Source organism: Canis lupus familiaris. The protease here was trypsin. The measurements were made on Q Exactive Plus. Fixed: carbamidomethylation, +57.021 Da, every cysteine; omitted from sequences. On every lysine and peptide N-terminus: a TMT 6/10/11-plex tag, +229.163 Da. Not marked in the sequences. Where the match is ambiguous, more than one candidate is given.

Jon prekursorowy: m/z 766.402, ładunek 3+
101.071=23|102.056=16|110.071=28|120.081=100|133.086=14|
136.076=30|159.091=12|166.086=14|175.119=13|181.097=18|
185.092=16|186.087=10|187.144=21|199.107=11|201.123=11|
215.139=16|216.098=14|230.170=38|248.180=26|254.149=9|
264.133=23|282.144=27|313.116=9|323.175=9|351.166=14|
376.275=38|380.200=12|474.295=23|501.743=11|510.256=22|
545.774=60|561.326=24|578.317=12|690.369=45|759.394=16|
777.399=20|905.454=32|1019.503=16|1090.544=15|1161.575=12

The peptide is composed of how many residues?
Number of residues: 20.

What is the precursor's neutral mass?
With 1.00728 as the proton mass, (m/z − 1.00728) × 3 = 2296.184 Da.

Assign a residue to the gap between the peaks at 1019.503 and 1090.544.
Gap 71.041: alanine (A), residue mass 71.037.

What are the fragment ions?
166.09 is y1 | 578.32 is y5 | 474.30 is b2 | 561.33 is b3 | 690.37 is b4 | 777.40 is b5 | 905.45 is b6 | 1019.50 is b7 | 1090.54 is b8 | 1161.58 is b9 | 759.39 is b5-H2O | 216.10 is ASG internal | 101.07 is immonium Q | 102.06 is immonium E | 120.08 is immonium F | 230.17 is tag ion

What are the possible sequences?
  MLSESQNAASGTILSPTTLF (prob. 0.99)

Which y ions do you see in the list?
y1 and y5.

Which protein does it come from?
Angiotensinogen (AGT, A0A8C0NFU3), residues 173 to 192; it is shared, with other genes numbering 1.

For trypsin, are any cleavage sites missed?
Zero.